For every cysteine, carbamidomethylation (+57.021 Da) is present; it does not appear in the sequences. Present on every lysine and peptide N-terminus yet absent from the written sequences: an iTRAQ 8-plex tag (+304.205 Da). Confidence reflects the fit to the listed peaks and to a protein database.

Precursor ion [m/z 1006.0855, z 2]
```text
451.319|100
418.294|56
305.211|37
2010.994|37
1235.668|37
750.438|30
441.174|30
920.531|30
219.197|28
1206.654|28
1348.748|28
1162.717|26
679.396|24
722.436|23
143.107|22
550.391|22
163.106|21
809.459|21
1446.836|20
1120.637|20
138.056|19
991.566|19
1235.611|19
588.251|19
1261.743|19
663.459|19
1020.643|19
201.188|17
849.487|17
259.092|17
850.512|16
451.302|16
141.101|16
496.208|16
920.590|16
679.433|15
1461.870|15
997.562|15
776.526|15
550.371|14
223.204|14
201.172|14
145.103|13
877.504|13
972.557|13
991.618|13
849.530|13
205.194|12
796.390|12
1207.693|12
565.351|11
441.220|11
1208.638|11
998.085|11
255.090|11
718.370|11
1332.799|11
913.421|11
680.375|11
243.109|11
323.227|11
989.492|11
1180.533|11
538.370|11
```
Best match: LFNAVAAEDLIVK (99%)
PTMs: only the fixed ones | Formula: C79[13C]14H155N21[15N]2O25 | Monoisotopic mass: 2010.1975 Da | Intensity explained: 38% | Bonds covered: 11 of 12 | Order not shown by the fragments: none
Ion assignments: 451.319 [y1]; 418.294 [b1]; 305.211 [cleaved tag]; 1235.668 [b9]; 750.438 [b4]; 1348.748 [b10]; 1162.717 [y8]; 679.396 [b3]; 550.391 [y2]; 1446.836 [y11]; 1120.637 [b8]; 1261.743 [y9]; 663.459 [y3]; 1020.643 [y6]; 849.530 [b5]; 1332.799 [y10]

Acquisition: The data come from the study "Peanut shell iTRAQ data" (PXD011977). The sample originates from Arachis hypogaea. Recorded for this sample: run type: fraction series; material: shell; extract: high-pH reversed-phase peptide fraction; itraq channels: mixed treatment conditions. The proteins were cleaved with trypsin. Measured on TripleTOF 5600.